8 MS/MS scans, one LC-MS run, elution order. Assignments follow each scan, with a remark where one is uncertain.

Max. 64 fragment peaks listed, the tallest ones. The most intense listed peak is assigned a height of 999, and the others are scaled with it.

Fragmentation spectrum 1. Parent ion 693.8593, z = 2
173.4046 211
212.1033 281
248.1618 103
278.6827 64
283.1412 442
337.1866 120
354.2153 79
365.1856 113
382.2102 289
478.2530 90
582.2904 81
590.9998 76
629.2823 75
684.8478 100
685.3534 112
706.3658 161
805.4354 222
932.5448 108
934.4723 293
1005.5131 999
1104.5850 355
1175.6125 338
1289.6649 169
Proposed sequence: PGVQSVDVDLETK, probability 60%; PGQVSVDVDLETK, probability 15%
Two adjacent residues could be the other way round.
Neutral mass: 1385.704 Da
Fragment matches, taking the likeliest candidate:
248.1618 → y2
1005.5131 → y9
1289.6649 → y12
382.2102 → b4
365.1856 → b4-NH3
354.2153 → a4
684.8478 → prec-H2O²⁺
685.3534 → prec-NH3²⁺

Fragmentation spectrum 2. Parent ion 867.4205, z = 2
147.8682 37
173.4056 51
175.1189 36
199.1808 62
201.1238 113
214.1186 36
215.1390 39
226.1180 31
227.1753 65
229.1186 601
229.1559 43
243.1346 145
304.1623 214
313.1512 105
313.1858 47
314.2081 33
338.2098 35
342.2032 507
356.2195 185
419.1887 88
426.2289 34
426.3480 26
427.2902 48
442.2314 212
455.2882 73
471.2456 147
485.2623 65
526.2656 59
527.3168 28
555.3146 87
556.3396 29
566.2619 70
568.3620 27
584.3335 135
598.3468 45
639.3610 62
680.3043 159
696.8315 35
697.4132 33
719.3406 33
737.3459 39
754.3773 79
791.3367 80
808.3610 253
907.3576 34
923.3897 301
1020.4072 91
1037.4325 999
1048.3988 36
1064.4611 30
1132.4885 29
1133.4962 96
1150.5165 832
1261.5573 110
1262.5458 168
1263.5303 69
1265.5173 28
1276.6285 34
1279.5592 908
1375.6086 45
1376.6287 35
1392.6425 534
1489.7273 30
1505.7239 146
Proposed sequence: VEILELNDQNFDER, probability 99%
Formula: C74H116N20O28
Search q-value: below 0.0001
Taxon: Ferrimicrobium acidiphilum
Neutral mass: 1732.826 Da
Fragment matches:
175.1189 → y1
304.1623 → y2
419.1887 → y3
566.2619 → y4
680.3043 → y5
808.3610 → y6
923.3897 → y7
1037.4325 → y8
1150.5165 → y9
1279.5592 → y10
1392.6425 → y11
696.8315 → y11²⁺
1505.7239 → y12
229.1186 → b2
342.2032 → b3
455.2882 → b4
584.3335 → b5
697.4132 → b6
791.3367 → y6-NH3
1020.4072 → y8-NH3
1133.4962 → y9-NH3
1261.5573 → y10-H2O
1262.5458 → y10-NH3
1375.6086 → y11-NH3
201.1238 → a2
314.2081 → a3
427.2902 → a4
556.3396 → a5
199.1808 → internal-IL-CO
215.1390 → internal-EI-CO
227.1753 → internal-IL
243.1346 → internal-EI
338.2098 → internal-EIL-H2O
356.2195 → internal-EIL
485.2623 → internal-EILE

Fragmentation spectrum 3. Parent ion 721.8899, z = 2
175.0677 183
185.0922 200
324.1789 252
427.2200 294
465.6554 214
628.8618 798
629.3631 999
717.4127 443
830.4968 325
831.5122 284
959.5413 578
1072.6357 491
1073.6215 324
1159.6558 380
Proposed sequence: DAPSLEISQLLQ(deam)K, probability 50%; DAPSLEISQ(deam)LLQK, probability 45%
The fragments leave the site open.
Taxon: Ferrimicrobium acidiphilum
Neutral mass: 1441.765 Da
Fragment matches, taking the likeliest candidate:
717.4127 → y6
830.4968 → y7
959.5413 → y8
1072.6357 → y9
1159.6558 → y10
628.8618 → y11²⁺
185.0922 → internal-PS
427.2200 → internal-PSLE
629.3631 → y11²⁺ iso1

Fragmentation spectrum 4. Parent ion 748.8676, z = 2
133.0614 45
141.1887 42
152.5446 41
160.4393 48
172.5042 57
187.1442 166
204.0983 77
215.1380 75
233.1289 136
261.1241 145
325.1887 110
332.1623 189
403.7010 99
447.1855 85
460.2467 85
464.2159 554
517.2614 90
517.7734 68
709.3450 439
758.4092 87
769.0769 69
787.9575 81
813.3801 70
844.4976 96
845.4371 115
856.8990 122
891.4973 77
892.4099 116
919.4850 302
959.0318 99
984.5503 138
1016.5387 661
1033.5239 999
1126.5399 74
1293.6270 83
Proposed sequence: HLTGWNPLNPYAN, probability 99%
Formula: C69H97N19O19
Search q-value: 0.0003
Taxon: Ferrimicrobium acidiphilum
Neutral mass: 1495.721 Da
Fragment matches:
133.0614 → y1
204.0983 → y2
464.2159 → y4
709.3450 → b6
403.7010 → b7²⁺
919.4850 → b8
460.2467 → b8²⁺
1033.5239 → b9
517.2614 → b9²⁺
1293.6270 → b11
447.1855 → y4-NH3
187.1442 → internal-LT-CO
215.1380 → internal-LT
233.1289 → internal-PY-CO
261.1241 → internal-PY
325.1887 → internal-NPL
332.1623 → internal-PYA

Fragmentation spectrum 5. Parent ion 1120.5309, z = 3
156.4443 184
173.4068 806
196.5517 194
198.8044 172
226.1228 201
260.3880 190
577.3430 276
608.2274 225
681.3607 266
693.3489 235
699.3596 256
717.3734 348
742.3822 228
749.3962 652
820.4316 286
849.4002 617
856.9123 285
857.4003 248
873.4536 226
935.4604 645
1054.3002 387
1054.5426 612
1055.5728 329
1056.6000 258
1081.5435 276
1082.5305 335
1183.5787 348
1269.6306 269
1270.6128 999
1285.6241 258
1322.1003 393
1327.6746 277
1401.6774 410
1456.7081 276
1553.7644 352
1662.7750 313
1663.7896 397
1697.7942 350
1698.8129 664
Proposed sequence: SLITSGASPAAVTTM(ox)EEPQAMSTFN(deam)AGDAAFLR, probability 85%
Formula: C143H227N37O52S2
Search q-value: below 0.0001
Taxon: Ferrimicrobium acidiphilum
Neutral mass: 3358.571 Da
Fragment matches:
577.3430 → y5
749.3962 → y7
820.4316 → y8
935.4604 → y9
1082.5305 → y10
1183.5787 → y11
1270.6128 → y12
1697.7942 → y16
849.4002 → y16²⁺
1322.1003 → y25²⁺
717.3734 → b8
1055.5728 → b12
1662.7750 → b17
699.3596 → b8-H2O
1663.7896 → b17 iso1

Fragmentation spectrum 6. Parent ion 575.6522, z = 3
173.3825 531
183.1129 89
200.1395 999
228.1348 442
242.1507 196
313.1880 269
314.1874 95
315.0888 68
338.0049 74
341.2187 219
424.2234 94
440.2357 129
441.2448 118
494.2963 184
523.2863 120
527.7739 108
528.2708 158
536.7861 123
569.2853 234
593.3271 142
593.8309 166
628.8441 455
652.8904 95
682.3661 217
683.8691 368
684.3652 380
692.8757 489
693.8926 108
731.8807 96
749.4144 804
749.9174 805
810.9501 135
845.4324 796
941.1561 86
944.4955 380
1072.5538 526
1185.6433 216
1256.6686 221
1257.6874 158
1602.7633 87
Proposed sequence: NLLQAIQVYIEHQR, probability 99%
Formula: C77H125N23O22
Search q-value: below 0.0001
Taxon: Ferrimicrobium acidiphilum
Neutral mass: 1723.935 Da
Fragment matches:
440.2357 → y3
569.2853 → y4
682.3661 → y5
845.4324 → y6
944.4955 → y7
1072.5538 → y8
536.7861 → y8²⁺
1185.6433 → y9
593.3271 → y9²⁺
1256.6686 → y10
628.8441 → y10²⁺
692.8757 → y11²⁺
749.4144 → y12²⁺
228.1348 → b2
341.2187 → b3
527.7739 → y8-H2O²⁺
528.2708 → y8-NH3²⁺
683.8691 → y11-H2O²⁺
684.3652 → y11-NH3²⁺
523.2863 → b5-NH3
200.1395 → a2
242.1507 → internal-LQ
313.1880 → internal-LQA
441.2448 → internal-QAIQ
593.8309 → y9²⁺ iso1
749.9174 → y12²⁺ iso1

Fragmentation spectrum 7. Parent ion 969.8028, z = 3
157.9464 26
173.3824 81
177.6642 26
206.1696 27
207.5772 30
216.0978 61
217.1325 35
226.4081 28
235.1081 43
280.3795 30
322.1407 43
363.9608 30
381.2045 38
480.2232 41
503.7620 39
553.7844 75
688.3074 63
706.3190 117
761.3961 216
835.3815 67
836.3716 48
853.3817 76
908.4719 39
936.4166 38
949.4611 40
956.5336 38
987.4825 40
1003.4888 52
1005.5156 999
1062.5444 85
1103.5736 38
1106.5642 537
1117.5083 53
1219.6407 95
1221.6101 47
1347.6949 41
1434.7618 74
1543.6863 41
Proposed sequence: AYSPTWFTYNELSQITPFPIAW(kyn)DR, probability 85%
Formula: C138H191N31O39
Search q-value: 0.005
Taxon: Ferrimicrobium acidiphilum
Neutral mass: 2906.387 Da
Fragment matches:
480.2232 → y3
761.3961 → y6
381.2045 → y6²⁺
908.4719 → y7
1005.5156 → y8
1106.5642 → y9
553.7844 → y9²⁺
1219.6407 → y10
1347.6949 → y11
1434.7618 → y12
235.1081 → b2
322.1407 → b3
706.3190 → b6
853.3817 → b7
1117.5083 → b9
688.3074 → b6-H2O
835.3815 → b7-H2O
936.4166 → b8-H2O
1543.6863 → b13-NH3
216.0978 → internal-SQ

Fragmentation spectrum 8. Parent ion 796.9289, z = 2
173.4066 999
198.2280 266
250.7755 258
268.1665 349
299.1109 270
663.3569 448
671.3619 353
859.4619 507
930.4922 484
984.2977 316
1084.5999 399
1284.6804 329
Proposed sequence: ASVFQQVVAPGIMVF, probability 60%
Neutral mass: 1591.843 Da
Fragment matches:
663.3569 → y6
859.4619 → b8
930.4922 → b9
1084.5999 → b11
268.1665 → internal-VAP

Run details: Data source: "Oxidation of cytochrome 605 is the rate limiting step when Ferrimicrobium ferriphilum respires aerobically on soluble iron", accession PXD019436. Sample source (organism): Ferrimicrobium acidiphilum DSM 19497. Sample details: strain: DSM 19497; material: cells. The digesting enzyme was trypsin. Instrument: Orbitrap Fusion, HCD.